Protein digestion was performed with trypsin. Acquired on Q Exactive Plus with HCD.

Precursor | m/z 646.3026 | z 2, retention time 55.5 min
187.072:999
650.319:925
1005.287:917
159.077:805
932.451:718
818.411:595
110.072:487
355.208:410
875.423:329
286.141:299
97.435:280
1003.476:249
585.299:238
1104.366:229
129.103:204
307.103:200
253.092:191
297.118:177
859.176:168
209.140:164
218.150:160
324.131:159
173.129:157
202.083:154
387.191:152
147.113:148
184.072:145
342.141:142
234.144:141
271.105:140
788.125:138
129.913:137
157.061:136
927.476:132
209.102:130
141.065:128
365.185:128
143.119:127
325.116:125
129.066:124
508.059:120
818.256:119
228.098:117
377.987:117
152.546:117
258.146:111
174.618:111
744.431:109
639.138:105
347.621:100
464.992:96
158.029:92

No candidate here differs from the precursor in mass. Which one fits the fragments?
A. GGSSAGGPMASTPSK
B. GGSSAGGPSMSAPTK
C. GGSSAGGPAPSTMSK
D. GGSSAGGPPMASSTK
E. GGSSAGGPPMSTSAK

GGSSAGGPAPSTMSK, labeled C. Compare the matched b and y ions: 7 for A, 6 for B, 9 for C, 6 for D and 7 for E.

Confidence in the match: firm, 99%
Fragment annotation: 650.32: y6, 932.45: y10, 818.41: y8, 875.42: y9, 286.14: int PST, 1003.48: y11, 129.10: y1-H2O, 202.08: b3, 147.11: y1, 184.07: b3-H2O, 342.14: b5-H2O, 234.14: y2, 271.11: b4-H2O, 365.19: y3